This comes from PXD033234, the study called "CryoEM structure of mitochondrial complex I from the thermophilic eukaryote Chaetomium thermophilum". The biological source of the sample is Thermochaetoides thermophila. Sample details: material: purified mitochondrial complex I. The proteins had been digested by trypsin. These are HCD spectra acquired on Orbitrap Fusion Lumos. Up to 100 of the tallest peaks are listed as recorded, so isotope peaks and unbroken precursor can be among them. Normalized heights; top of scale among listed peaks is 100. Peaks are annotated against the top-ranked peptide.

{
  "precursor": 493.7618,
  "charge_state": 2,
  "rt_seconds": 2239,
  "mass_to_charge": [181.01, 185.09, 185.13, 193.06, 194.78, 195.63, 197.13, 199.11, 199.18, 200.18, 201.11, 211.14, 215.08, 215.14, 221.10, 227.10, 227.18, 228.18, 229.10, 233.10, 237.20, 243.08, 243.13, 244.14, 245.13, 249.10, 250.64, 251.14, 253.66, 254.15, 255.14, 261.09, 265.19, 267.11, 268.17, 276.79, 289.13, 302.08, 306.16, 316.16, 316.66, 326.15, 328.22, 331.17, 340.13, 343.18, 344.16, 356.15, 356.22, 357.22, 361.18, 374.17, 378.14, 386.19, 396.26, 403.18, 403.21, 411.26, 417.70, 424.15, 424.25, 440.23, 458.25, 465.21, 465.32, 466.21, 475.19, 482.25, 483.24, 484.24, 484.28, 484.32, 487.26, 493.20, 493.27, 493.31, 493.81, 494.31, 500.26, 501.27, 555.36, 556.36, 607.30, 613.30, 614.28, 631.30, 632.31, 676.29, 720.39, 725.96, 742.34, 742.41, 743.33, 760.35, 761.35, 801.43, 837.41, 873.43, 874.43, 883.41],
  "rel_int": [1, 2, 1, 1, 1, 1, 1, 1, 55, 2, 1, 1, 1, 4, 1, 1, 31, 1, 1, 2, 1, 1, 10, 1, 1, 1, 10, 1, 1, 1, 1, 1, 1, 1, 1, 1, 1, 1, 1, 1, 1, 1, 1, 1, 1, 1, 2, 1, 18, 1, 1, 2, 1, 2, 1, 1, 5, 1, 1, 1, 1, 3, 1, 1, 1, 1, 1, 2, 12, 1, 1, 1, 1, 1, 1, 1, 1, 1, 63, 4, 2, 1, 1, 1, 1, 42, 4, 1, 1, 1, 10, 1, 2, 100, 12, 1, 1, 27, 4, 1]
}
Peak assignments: 760.35 [y6]; 500.26 [y4]; 199.18 [a2]; 631.30 [y5]; 227.18 [b2]; 873.43 [y7]; 356.22 [b3]; 761.35 [y6 iso1]; 483.24 [y4-NH3]; 742.34 [y6-H2O]; 250.64 [y4++]; 243.13 [int. LE]; 403.21 [y3]; 501.27 [y4 iso1]; 632.31 [y5 iso1]; 215.14 [int. LE-CO]; 874.43 [y7 iso1]; 233.10 [int. EM-CO]; 482.25 [y4-H2O]; 386.19 [y3-NH3]; 200.18 [a2 iso1]; 743.33 [y6-NH3]; 374.17 [int. LEM]; 261.09 [int. EM]; 614.28 [y5-NH3]; 316.16 [y5++]; 228.18 [b2 iso1]; 229.10 [int. MP]; 357.22 [b3 iso1]; 326.15 [int. MPP]; 201.11 [int. MP-CO]; 306.16 [y2]; 487.26 [b4]; 484.24 [y4-NH3 iso1]; 328.22 [a3]; 243.08 [int. EM-H2O]; 251.14 [y4++ iso1]; 244.14 [int. LE iso1]; 289.13 [y2-NH3]; 316.66 [y5++ iso1]
Match: ILEMPPMR
Confidence: 99%
Modified residues: none
Elemental formula: C43H75N11O11S2
Calculated mass: 985.5089 Da
Precursor error: +0.2 ppm
Matched intensity: 92%
Bonds covered: 6 of 7
Protein: Uncharacterized protein (CTHT_0052320, G0SDM6)
Position in protein: 167-174
Protein's organism: Chaetomium thermophilum